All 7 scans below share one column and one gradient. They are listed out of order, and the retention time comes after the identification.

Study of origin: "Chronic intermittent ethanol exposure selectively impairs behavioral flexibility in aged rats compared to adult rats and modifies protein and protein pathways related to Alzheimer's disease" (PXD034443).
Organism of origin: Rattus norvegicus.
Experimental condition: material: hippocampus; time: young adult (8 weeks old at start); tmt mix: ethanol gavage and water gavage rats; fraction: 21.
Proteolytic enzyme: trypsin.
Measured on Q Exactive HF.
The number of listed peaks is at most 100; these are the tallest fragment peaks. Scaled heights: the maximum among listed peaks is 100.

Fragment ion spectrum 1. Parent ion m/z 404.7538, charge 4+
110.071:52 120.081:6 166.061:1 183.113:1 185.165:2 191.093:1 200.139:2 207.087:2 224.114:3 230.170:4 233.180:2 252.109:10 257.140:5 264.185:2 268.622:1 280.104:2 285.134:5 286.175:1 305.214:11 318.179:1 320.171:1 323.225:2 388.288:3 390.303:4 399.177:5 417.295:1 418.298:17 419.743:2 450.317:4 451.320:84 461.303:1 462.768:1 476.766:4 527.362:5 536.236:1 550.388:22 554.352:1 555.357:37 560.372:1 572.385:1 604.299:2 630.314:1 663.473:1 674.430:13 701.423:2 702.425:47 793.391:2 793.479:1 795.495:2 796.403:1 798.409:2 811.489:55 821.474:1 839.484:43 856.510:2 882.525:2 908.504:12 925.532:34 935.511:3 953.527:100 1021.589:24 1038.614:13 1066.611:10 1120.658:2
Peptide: [+304.2071]-LHFHNLVK[+304.2071]
Estimated confidence: 0.99
Assigned peaks:
| m/z | ion |
|---|---|
| 953.527 | b5 |
| 451.320 | y1 |
| 811.489 | a4 |
| 110.071 | immonium H |
| 702.425 | b3 |
| 839.484 | b4 |
| 555.357 | b2 |
| 925.532 | a5 |
| 550.388 | y2 |
| 418.298 | b1 |
| 1038.614 | a6 |
| 674.430 | a3 |
| 305.214 | intact tag |
| 252.109 | HN internal |
| 1066.611 | b6 |
| 120.081 | immonium F |
| 257.140 | HF-28 internal |
| 399.177 | FHN internal |
| 285.134 | HF internal |
| 527.362 | a2 |
| 390.303 | a1 |
| 935.511 | b5-18 |
| 224.114 | HN-28 internal |
| 663.473 | y3 |
| 536.236 | HFHN internal |
| 821.474 | b4-18 |
Retention time: 44.8 min

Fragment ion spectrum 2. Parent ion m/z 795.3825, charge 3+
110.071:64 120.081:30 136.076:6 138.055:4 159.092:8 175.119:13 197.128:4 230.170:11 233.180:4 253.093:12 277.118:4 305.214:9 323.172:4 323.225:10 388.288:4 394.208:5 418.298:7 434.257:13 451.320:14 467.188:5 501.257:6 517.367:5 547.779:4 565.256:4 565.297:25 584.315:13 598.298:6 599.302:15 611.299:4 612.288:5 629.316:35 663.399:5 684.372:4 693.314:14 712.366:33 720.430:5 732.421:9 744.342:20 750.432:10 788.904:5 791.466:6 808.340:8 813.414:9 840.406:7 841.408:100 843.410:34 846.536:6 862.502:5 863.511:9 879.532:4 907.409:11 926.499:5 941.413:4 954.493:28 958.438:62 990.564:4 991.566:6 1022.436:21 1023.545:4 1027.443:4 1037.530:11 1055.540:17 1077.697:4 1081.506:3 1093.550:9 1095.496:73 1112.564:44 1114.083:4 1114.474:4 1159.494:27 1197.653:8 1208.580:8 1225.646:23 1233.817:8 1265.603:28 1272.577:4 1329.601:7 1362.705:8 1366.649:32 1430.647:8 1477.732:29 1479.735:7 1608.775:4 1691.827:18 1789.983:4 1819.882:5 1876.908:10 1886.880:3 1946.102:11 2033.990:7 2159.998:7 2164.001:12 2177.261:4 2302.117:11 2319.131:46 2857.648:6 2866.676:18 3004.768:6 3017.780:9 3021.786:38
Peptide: [+304.2071]-EMFEITGLHDVDQGWM[+15.9949]R
Estimated confidence: 0.99
Assigned peaks:
| m/z | ion |
|---|---|
| 841.408 | b4 |
| 1095.496 | y9-64 |
| 110.071 | immonium H |
| 958.438 | y8-64 |
| 1112.564 | b7 |
| 629.316 | y5-64 |
| 843.410 | y7-64 |
| 712.366 | b3 |
| 1366.649 | y12-64 |
| 120.081 | immonium F |
| 1477.732 | b10 |
| 1265.603 | y11-64 |
| 954.493 | b5 |
| 1159.494 | y9 |
| 565.297 | b2 |
| 1225.646 | b8 |
| 1022.436 | y8 |
| 744.342 | y6-64 |
| 1691.827 | b12 |
| 1055.540 | b6 |
| 693.314 | y5 |
| 175.119 | y1 |
| 434.257 | b1 |
| 253.093 | HD internal |
| 907.409 | y7 |
| 1037.530 | b6-18 |
| 1876.908 | b14 |
| 305.214 | intact tag |
| 813.414 | a4 |
| 1362.705 | b9 |
| 1208.580 | y10-64 |
| 808.340 | y6 |
| 1430.647 | y12 |
| 159.092 | immonium W |
| 1197.653 | a8 |
| 1329.601 | y11 |
| 1479.735 | y13-64 |
| 501.257 | y4-64 |
| 467.188 | HDVD internal |
| 1819.882 | b13 |
| 926.499 | a5 |
| 788.904 | b11^2+ |
| 1608.775 | y14-64 |
| 277.118 | FE internal |
| 684.372 | a3 |
| 1272.577 | y10 |
| 565.256 | y4 |
| 1886.880 | y16-64 |
Retention time: 77.9 min

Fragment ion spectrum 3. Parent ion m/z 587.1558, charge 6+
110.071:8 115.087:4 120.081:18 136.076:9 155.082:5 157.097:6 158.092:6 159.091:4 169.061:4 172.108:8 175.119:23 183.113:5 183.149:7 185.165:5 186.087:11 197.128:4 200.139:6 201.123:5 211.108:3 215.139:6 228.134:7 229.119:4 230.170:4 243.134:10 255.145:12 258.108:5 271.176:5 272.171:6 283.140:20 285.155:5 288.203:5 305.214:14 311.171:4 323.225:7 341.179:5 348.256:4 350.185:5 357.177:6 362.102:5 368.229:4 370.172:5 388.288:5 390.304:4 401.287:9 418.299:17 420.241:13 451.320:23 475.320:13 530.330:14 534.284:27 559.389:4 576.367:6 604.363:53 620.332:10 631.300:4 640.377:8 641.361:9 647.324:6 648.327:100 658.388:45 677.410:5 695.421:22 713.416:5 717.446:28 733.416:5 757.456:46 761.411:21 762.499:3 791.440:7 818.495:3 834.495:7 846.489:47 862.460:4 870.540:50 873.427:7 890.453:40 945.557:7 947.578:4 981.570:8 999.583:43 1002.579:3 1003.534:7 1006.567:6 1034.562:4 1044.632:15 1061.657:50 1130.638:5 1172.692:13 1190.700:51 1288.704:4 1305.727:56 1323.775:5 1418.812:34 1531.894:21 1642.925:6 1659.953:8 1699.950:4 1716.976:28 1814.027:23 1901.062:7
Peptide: [+304.2071]-IGELEVGQMENISPGQIIDEPIRPVNIPR
Estimated confidence: 0.99
Assigned peaks:
| m/z | ion |
|---|---|
| 1305.727 | y11 |
| 604.363 | b3 |
| 1190.700 | y10 |
| 1061.657 | y9 |
| 846.489 | b5 |
| 1418.812 | y12 |
| 1716.976 | y15 |
| 717.446 | b4 |
| 175.119 | y1 |
| 1814.027 | y16 |
| 695.421 | y6 |
| 1531.894 | y13 |
| 283.140 | PGQ internal |
| 418.299 | b1 |
| 1044.632 | y9-17 |
| 305.214 | intact tag |
| 475.320 | b2 |
| 1172.692 | y10-18 |
| 255.145 | y2-17 |
| 186.087 | GQ internal |
| 243.134 | EL internal |
| 1659.953 | y14 |
| 228.134 | NI internal |
| 1901.062 | y17 |
| 945.557 | b6 |
| 834.495 | y7-17 |
| 215.139 | EL-28 internal |
| 272.171 | y2 |
| 1642.925 | y14-17 |
| 576.367 | a3 |
| 157.097 | VG internal |
| 357.177 | ENI internal |
| 158.092 | y1-17 |
| 200.139 | NI-28 internal |
| 677.410 | PIRPVN internal |
| 201.123 | IS internal |
| 1130.638 | b8 |
| 183.113 | IS-18 internal |
| 285.155 | VGQ internal |
| 370.172 | SPGQ internal |
| 155.082 | PG internal |
| 197.128 | PV internal |
| 390.304 | a1 |
| 1699.950 | y15-17 |
| 229.119 | EV internal |
| 368.229 | y3-17 |
| 947.578 | y8-17 |
| 311.171 | PVN internal |
| 1288.704 | y11-17 |
| 211.108 | EV-18 internal |
| 818.495 | a5 |
| 1002.579 | b7 |
Retention time: 91.3 min

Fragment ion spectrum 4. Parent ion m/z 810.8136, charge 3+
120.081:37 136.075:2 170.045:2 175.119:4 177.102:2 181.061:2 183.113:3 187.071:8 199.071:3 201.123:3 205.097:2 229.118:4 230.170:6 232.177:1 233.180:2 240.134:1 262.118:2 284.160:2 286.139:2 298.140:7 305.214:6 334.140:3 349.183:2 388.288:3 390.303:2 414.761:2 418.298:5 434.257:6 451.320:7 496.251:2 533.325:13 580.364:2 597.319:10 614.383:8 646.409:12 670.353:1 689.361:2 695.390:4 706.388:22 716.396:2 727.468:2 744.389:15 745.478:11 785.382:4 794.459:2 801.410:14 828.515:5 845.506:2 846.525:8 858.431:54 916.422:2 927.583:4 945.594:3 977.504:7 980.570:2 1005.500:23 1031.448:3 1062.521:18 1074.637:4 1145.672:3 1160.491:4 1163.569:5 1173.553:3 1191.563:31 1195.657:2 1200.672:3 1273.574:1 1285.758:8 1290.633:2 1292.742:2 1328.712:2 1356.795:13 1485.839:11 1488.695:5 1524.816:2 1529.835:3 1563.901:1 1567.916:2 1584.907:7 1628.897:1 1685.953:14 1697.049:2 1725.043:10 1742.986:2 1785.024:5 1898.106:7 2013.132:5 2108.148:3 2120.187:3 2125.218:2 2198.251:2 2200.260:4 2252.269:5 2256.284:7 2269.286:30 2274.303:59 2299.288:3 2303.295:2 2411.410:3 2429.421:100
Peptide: [+304.2071]-LDLVTVEAFK[+304.2071]PIFSSR
Estimated confidence: 0.99
Assigned peaks:
| m/z | ion |
|---|---|
| 120.081 | immonium F |
| 706.388 | y6 |
| 1685.953 | y12 |
| 533.325 | b2 |
| 1356.795 | y9 |
| 646.409 | b3 |
| 1485.839 | y10 |
| 745.478 | b4 |
| 1725.043 | b10 |
| 846.525 | b5 |
| 1285.758 | y8 |
| 1898.106 | y14 |
| 1584.907 | y11 |
| 305.214 | intact tag |
| 2013.132 | y15 |
| 418.298 | b1 |
| 1785.024 | y13 |
| 828.515 | b5-18 |
| 1074.637 | b7 |
| 175.119 | y1 |
| 927.583 | b6-18 |
| 1145.672 | b8 |
| 945.594 | b6 |
| 496.251 | y4 |
| 1697.049 | a10 |
| 689.361 | y6-17 |
| 390.303 | a1 |
| 727.468 | b4-18 |
| 349.183 | y3 |
| 1292.742 | b9 |
Retention time: 95.1 min

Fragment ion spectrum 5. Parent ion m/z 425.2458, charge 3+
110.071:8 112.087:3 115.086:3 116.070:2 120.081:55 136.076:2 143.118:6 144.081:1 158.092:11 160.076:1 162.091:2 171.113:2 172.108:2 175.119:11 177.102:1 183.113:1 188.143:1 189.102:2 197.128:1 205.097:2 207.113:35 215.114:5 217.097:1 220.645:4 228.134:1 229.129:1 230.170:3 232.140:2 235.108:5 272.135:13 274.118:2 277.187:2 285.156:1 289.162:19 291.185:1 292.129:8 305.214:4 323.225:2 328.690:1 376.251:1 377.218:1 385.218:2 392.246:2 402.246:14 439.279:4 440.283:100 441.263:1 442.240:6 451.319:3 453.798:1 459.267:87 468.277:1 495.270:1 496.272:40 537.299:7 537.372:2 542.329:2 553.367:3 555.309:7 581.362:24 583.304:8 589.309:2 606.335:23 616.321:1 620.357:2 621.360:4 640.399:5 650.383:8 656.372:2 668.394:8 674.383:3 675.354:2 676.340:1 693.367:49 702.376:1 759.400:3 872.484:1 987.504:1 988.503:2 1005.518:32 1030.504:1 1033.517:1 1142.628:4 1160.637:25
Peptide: [+304.2071]-IYSFGLGGR
Estimated confidence: 0.98
Assigned peaks:
| m/z | ion |
|---|---|
| 459.267 | y5 |
| 120.081 | immonium F |
| 693.367 | y7 |
| 207.113 | SF-28 internal |
| 581.362 | b2 |
| 606.335 | y6 |
| 289.162 | y3 |
| 402.246 | y4 |
| 272.135 | y3-17 |
| 158.092 | y1-17 |
| 175.119 | y1 |
| 292.129 | SFG internal |
| 668.394 | b3 |
| 650.383 | b3-18 |
| 442.240 | y5-17 |
| 143.118 | GL-28 internal |
| 235.108 | SF internal |
| 640.399 | a3 |
| 215.114 | y2-17 |
| 305.214 | intact tag |
| 112.087 | immonium R-17 |
| 553.367 | a2 |
| 385.218 | y4-17 |
| 171.113 | GL internal |
| 136.076 | immonium Y |
| 675.354 | y7-18 |
| 274.118 | SFG-18 internal |
| 205.097 | FG internal |
| 232.140 | y2 |
| 589.309 | y6-17 |
| 217.097 | SF-18 internal |
| 872.484 | b5 |
| 177.102 | FG-28 internal |
| 676.340 | y7-17 |
| 228.134 | GLG internal |
| 285.156 | GLGG internal |
Retention time: 47.5 min

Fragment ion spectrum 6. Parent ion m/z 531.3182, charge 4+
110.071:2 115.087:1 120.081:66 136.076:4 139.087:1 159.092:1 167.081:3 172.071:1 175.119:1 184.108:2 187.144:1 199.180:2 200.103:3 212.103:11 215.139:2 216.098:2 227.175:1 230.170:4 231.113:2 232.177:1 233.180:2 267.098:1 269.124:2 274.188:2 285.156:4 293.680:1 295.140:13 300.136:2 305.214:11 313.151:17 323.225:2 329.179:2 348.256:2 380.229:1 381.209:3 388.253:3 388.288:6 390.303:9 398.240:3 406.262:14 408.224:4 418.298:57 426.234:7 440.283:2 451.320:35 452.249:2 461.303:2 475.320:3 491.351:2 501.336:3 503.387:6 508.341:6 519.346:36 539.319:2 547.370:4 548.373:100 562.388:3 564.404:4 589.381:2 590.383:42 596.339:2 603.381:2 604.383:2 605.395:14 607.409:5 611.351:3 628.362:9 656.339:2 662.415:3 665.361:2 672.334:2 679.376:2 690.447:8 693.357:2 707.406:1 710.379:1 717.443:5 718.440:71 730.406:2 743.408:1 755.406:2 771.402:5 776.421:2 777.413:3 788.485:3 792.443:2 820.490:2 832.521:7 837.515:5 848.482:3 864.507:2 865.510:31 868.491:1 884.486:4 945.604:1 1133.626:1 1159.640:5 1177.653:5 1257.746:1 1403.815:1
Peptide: [+304.2071]-TLAQFPNTLLGNPK[+304.2071]
Estimated confidence: 0.99
Assigned peaks:
| m/z | ion |
|---|---|
| 548.373 | y2 |
| 718.440 | b4 |
| 120.081 | immonium F |
| 590.383 | b3 |
| 519.346 | b2 |
| 451.320 | y1 |
| 865.510 | b5 |
| 313.151 | PNT internal |
| 406.262 | b1 |
| 295.140 | PNT-18 internal |
| 305.214 | intact tag |
| 212.103 | PN internal |
| 690.447 | a4 |
| 832.521 | y5 |
| 426.234 | PNTL internal |
| 837.515 | a5 |
| 1177.653 | b8 |
| 1159.640 | b8-18 |
| 285.156 | LGN internal |
| 501.336 | b2-18 |
| 200.103 | AQ internal |
| 848.482 | b5-17 |
| 662.415 | y3 |
| 398.240 | LLGN internal |
| 562.388 | a3 |
| 216.098 | NT internal |
| 491.351 | a2 |
| 539.319 | PNTLL internal |
| 596.339 | PNTLLG internal |
| 269.124 | GNP internal |
| 184.108 | PN-28 internal |
| 215.139 | TL internal |
| 199.180 | LL-28 internal |
| 172.071 | GN internal |
| 187.144 | TL-28 internal |
| 945.604 | y6 |
| 1257.746 | y9 |
| 1403.815 | b10 |
| 227.175 | LL internal |
Retention time: 84.6 min

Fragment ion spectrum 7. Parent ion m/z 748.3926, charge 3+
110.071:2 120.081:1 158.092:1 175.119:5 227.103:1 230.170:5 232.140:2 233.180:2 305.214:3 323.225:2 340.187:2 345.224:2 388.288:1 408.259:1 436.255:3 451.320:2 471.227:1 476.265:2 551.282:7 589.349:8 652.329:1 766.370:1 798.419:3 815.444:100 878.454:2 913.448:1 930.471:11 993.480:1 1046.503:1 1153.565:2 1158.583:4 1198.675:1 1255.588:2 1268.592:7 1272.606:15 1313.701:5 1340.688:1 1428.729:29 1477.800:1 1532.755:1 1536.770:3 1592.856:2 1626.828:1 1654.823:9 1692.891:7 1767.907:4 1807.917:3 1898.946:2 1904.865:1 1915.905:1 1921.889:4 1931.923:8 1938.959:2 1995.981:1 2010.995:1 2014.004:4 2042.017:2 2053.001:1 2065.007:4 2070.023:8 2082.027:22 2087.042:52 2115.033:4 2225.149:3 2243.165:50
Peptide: [+304.2071]-MDTNK[+304.2071]DDPELMLGR
Estimated confidence: 0.99
Assigned peaks:
| m/z | ion |
|---|---|
| 815.444 | y7 |
| 2243.165 | prec |
| 1428.729 | b7 |
| 930.471 | y8 |
| 1654.823 | b9 |
| 589.349 | y5 |
| 1692.891 | y12 |
| 551.282 | b2 |
| 1313.701 | b6 |
| 175.119 | y1 |
| 1767.907 | b10 |
| 305.214 | intact tag |
| 436.255 | b1 |
| 798.419 | y7-17 |
| 1807.917 | y13 |
| 476.265 | y4 |
| 1898.946 | b11 |
| 340.187 | PEL internal |
| 232.140 | y2 |
| 345.224 | y3 |
| 1198.675 | b5 |
| 227.103 | PE internal |
| 766.370 | b4 |
| 652.329 | b3 |
| 158.092 | y1-17 |
| 1477.800 | y10 |
| 471.227 | PELM internal |
| 913.448 | y8-17 |
| 1626.828 | a9 |
| 408.259 | a1 |
Retention time: 60.0 min